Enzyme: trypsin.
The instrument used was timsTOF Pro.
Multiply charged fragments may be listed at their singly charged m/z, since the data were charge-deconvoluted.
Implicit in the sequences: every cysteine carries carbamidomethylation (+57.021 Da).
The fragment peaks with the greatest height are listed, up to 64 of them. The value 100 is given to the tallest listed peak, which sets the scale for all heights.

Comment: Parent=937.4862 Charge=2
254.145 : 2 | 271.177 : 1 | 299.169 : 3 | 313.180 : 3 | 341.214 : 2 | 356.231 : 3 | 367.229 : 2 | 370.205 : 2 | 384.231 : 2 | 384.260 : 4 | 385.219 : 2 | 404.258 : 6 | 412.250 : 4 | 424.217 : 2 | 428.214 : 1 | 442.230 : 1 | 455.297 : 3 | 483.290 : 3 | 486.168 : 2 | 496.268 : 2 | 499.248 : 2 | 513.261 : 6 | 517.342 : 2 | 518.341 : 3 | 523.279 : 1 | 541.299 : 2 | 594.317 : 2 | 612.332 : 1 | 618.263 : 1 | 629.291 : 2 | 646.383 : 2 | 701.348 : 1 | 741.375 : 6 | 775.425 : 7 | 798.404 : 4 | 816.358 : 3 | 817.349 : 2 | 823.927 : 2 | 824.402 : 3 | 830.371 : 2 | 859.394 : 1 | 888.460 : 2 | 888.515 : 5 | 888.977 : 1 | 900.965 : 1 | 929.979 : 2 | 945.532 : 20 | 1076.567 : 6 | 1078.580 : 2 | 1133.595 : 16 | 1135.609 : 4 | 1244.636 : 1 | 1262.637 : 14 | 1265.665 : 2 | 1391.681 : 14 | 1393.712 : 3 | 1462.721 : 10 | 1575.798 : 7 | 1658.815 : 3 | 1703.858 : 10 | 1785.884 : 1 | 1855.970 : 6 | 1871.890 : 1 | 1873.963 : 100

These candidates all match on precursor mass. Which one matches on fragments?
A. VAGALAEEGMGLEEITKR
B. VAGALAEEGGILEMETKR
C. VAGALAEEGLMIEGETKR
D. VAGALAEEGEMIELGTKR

Answer: A, VAGALAEEGMGLEEITKR. Matching the b and y ions to the spectrum gives 20 for A, 15 for B, 15 for C and 15 for D.

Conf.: very strong
Peak annotations:
1873.963,p
945.532,y8
1133.595,y10
1391.681,y12
1262.637,y11
1462.721,y13
1703.858,y16
1575.798,y14
775.425,y6
741.375,b8
404.258,y3
1076.567,y9
888.515,y7
412.250,b5
798.404,b9
384.260,a5
483.290,b6
455.297,a6
299.169,b4
646.383,y5
594.317,b7-H2O
823.927,y15^2
517.342,y4
271.177,a4
1244.636,y11-H2O
612.332,b7